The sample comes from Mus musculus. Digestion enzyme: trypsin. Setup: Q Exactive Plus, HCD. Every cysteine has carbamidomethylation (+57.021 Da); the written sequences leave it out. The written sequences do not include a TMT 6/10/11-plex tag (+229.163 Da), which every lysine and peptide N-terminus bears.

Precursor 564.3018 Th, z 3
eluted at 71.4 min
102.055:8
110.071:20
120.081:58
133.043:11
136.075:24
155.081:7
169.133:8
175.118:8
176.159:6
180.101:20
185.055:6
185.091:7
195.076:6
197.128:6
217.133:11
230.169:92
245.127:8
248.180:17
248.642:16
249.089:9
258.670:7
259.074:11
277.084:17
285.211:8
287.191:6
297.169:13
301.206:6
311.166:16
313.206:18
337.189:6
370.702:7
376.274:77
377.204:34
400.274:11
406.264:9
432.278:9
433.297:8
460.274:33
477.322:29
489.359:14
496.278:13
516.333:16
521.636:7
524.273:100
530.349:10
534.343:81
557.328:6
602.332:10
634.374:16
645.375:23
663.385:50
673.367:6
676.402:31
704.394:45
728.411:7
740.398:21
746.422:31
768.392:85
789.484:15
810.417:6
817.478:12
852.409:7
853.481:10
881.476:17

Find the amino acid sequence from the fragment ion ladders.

Converting the precursor at m/z 564.3018 (3+) to neutral mass gives 1689.884 Da.

y series, reading in from the C-terminus, initial value water plus a proton (19.018):
y1 376.274: +357.256 = K(+229.16)
y2 477.322: +101.048 = T
y3 534.343: +57.021 = G
y4 663.385: +129.042 = E
y5 810.417: +147.032 = M(+15.99)
Difference between MH+ and the last y ion: 880.47 = an unresolved gap

Reading from the N-terminal end, the b series starts at a proton (1.007):
b1 377.204: +376.197 = M(+15.99) with the terminal +229.16
b2 524.273: +147.069 = F
b4 768.392: +244.119 = maybe F + P, or L/I + M; order not shown
b5 881.476: +113.084 = L/I

From these steps alone: M[+15.9949]F[gap 244.119]LM[+15.9949]EGTK. Read L as L or I.

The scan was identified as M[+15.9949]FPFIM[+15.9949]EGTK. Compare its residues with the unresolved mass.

244.119 = PF (calculated 244.121)
Peptide mass: 1689.888 Da (calculated).

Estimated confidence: 99%
Peak identities: 376.274: y1 +K; 477.322: y2 +T; 534.343: y3 +G; 663.385: y4 +E; 810.417: y5 +M[+15.9949]; 377.204: b1 +M[+15.9949]; 524.273: b2 +F; 768.392: b4 +PF; 881.476: b5 +I; 516.333: y3-H2O; 258.670: y3-H2O++; 645.375: y4-H2O; 746.422: y5-CH4SO; 460.274: b2-CH4SO; 557.328: b3-CH4SO; 704.394: b4-CH4SO; 817.478: b5-CH4SO; 496.278: a2; 740.398: a4; 853.481: a5; 217.133: internal FP-CO; 245.127: internal FP; 249.089: internal M[+15.9949]E-CO; 259.074: internal M[+15.9949]E-H2O; 277.084: internal M[+15.9949]E; 102.055: Imm-E; 120.081: Imm-F; 230.169: whole tag